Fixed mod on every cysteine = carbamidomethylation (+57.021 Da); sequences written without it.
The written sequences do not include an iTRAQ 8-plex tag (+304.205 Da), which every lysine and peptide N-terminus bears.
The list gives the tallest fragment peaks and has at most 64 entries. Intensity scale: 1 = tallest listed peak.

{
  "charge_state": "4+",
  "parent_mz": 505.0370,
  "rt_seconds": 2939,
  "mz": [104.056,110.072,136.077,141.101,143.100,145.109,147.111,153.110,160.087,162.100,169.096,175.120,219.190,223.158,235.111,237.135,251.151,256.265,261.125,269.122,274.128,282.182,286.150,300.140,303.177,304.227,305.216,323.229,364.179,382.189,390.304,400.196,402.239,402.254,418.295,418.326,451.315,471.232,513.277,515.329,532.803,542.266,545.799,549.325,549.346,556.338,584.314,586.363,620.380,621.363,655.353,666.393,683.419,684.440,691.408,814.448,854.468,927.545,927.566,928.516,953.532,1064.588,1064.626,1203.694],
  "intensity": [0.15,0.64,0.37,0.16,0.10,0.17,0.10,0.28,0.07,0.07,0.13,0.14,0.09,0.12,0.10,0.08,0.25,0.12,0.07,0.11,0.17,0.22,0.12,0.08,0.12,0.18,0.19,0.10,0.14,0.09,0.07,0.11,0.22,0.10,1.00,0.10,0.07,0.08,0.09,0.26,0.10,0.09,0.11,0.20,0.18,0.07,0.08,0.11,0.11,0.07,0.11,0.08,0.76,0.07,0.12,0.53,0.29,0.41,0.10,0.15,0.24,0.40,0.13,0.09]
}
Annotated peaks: y1 +R at 175.120 | y2 +Q at 303.177 | y3 +V at 402.239 | y4 +L at 515.329 | y5 +A at 586.363 | y6 +P at 683.419 | y7 +M at 814.448 | y8 +L at 927.545 | y9 +H at 1064.588 | y9++ at 532.803 | b1 +L at 418.295 | b2 +M at 549.346 | b3 +A at 620.380 | b4 +A at 691.408 | b5 +Y at 854.468 | b6 +V at 953.532 | b7++ +H at 545.799 | b8 +L at 1203.694 | y2-NH3 at 286.150 | y6-NH3 at 666.393 | y11-NH3++ at 655.353 | a1 at 390.304 | internal-PA-CO at 141.101 | internal-PA at 169.096 | internal-VH at 237.135 | internal-HL at 251.151 | internal-PAL at 282.182 | internal-HLM at 382.189 | internal-YVH at 400.196 | internal-AYVH at 471.232 | internal-YVHL at 513.277 | Imm-H at 110.072 | Imm-Y at 136.077
Sequences that fit: {"LMAAYVHLMPALVQR": "secure"}
PTMs: only the fixed ones | Molecular formula: C85[13C]7H153N24[15N]O21S2 | Theoretical neutral mass: 2016.1319 Da | Precursor error: -6.5 ppm | Explained intensity: 68% | Cleavages seen: 14 of 14 | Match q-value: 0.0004

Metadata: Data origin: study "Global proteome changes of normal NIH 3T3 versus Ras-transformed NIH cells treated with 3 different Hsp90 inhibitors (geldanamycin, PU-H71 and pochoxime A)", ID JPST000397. The sample was prepared from Mus musculus. Sample conditions: material: cultured fibroblast cells; time: 24 h treatment; medium: DMEM with 10% fetal bovine serum; mixed in run: normal NIH-3T3 and Ras-transformed NIH-3T3 cells treated with vehicle (DMSO), geldanamycin, PU-H71 or pochoxime A. Protein cleavage by trypsin. What were the spectra measured on? TripleTOF 5600.